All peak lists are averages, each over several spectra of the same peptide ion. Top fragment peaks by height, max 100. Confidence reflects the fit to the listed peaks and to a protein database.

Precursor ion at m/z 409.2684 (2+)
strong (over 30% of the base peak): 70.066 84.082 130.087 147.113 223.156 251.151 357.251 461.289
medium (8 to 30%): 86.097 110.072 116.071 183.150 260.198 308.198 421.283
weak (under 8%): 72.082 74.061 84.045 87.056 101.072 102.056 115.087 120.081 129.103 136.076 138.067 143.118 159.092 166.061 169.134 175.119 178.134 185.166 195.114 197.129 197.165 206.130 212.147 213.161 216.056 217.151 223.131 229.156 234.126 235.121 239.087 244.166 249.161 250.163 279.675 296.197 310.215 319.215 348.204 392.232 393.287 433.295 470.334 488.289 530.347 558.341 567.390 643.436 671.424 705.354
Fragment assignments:
* 147.113 = y1
* 260.198 = y2
* 470.334 = y4
* 235.121 = b2
* 348.204 = b3
* 223.131 = b4++
* 558.341 = b5
* 279.675 = b5++
* 671.424 = b6
* 129.103 = y1-H2O
* 130.087 = y1-NH3
* 530.347 = a5
* 643.436 = a6
* 308.198 = internal PLP
* 421.283 = internal PLPL
* 70.066 = imm(P)
* 84.082 = imm(K-NH3)
* 86.097 = imm(L/I)
* 110.072 = imm(H)
Potential peptides:
  HPLPLIK	98%
Molecular formula: C40H68N10O8
Calculated mass: 816.5222 Da
Share of listed intensity explained: 53%
Residues whose order the peaks leave open: H1-P2

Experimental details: organism=Escherichia coli. The spectra were recorded with HCD fragmentation.